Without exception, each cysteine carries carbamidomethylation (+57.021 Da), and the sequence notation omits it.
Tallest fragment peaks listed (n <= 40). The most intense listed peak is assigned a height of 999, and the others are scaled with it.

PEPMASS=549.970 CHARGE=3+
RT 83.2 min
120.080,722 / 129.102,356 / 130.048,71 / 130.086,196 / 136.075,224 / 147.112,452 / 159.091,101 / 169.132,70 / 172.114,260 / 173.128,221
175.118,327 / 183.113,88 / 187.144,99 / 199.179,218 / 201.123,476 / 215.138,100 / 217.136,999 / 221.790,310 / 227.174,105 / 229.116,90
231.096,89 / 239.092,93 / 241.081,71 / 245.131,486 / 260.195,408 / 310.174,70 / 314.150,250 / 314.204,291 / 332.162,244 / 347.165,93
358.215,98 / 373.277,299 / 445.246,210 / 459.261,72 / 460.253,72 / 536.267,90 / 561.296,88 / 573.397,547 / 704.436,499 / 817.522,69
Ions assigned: y1+ = 147.112, y2+ = 260.195, y3+ = 373.277, y3++ = 187.144, y5+ = 573.397, y6+ = 704.436, y7+ = 817.522, b2+ = 245.131, b3+ = 358.215, b4+ = 459.261, y1-H2O+ = 129.102, y1-NH3+ = 130.086, a2+ = 217.136, int TV-CO = 173.128, int TV-H2O = 183.113, int LL-CO = 199.179, int TV = 201.123, int LT = 215.138, int LL = 227.174, int TE = 231.096, int MTV-H2O = 314.150, int TVI = 314.204, int MTV = 332.162, int LMTV = 445.246
Call: MLLTEENLMTVIIK
How sure: almost certain
Runners-up: nothing close
Molecular formula: C73H130N16O22S2; Calculated monoisotopic mass: 1646.8987 Da; Share of listed intensity explained: 71%; Bond coverage: 9 of 13; Measured neutral mass: 1646.888 Da; Order not fixed by the main ion series: M1-L2, E5-N7, T10-V11

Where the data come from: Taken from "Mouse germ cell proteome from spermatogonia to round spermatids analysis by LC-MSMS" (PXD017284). The sample originates from Mus musculus. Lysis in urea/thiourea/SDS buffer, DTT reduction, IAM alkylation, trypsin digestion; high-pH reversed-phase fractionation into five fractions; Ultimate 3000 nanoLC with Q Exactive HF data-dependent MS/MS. Enzyme: trypsin. Mass spectrometer: Q Exactive HF. Fragmentation method: HCD.